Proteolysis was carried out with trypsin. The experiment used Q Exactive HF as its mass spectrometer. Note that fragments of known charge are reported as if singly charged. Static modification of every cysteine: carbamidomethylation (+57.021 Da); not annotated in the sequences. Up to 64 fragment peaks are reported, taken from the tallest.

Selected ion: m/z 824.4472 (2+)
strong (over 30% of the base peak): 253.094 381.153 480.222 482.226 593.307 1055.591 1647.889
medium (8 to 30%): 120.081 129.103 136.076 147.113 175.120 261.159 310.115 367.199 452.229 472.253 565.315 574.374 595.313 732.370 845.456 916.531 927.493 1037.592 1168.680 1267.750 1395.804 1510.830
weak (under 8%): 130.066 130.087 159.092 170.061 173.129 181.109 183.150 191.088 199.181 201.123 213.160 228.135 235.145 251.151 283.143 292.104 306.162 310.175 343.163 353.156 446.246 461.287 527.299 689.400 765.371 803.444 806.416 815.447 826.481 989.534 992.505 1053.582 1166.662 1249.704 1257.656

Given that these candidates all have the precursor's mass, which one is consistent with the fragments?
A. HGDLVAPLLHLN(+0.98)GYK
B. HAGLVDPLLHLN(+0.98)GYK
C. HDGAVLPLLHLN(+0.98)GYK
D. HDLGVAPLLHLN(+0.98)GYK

Pick C, HDGAVLPLLHLN(+0.98)GYK.

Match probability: 99%
What each peak is: 129.103 [y1-H2O]; 130.087 [y1-NH3]; 136.076 [imm. Y]; 147.113 [y1]; 213.160 [internal-VL]; 228.135 [internal-GAV]; 251.151 [internal-LH]; 253.094 [b2]; 292.104 [b3-H2O]; 310.115 [b3]; 310.175 [y2]; 343.163 [internal-DGAV]; 353.156 [a4]; 367.199 [y3]; 381.153 [b4]; 452.229 [a5]; 461.287 [internal-PLLH]; 480.222 [b5]; 482.226 [y4]; 527.299 [b10 2+]; 565.315 [a6]; 574.374 [internal-PLLHL]; 593.307 [b6]; 595.313 [y5]; 689.400 [internal-PLLHLN(+0.98)]; 732.370 [y6]; 803.444 [b8]; 815.447 [parent-H2O 2+]; 845.456 [y7]; 916.531 [b9]; 1053.582 [b10]; 1055.591 [y9]; 1166.662 [b11]; 1168.680 [y10]; 1267.750 [y11]; 1395.804 [y13]; 1510.830 [y14]; 1647.889 [parent]